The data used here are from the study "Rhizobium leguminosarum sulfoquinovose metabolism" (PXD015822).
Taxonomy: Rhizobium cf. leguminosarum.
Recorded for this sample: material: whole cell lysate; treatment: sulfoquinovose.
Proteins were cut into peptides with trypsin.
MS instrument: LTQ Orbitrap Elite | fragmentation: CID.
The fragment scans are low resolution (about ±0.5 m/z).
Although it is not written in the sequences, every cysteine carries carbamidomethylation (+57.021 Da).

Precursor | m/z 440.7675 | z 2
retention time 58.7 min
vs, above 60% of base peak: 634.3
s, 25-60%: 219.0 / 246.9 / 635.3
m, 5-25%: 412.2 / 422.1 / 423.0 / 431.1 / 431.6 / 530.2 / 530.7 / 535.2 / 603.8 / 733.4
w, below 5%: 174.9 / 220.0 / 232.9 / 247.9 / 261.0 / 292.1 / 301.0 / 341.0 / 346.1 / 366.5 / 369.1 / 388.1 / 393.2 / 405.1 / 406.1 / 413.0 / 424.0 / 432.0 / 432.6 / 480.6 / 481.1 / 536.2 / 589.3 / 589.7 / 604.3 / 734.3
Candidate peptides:
  FVVFLQK (prob. 99%)
Calculated monoisotopic mass: 879.5218 Da
Precursor error: -1.6 ppm
Share of listed intensity explained: 63%
Bonds covered: 4 of 6
What each peak is: y3+ at 388.1; y4+ at 535.2; y5+ at 634.3; y6+ at 733.4; b2+ at 246.9; b3+ at 346.1; a2+ at 219.0; y4+ isotope at 536.2; y5+ isotope at 635.3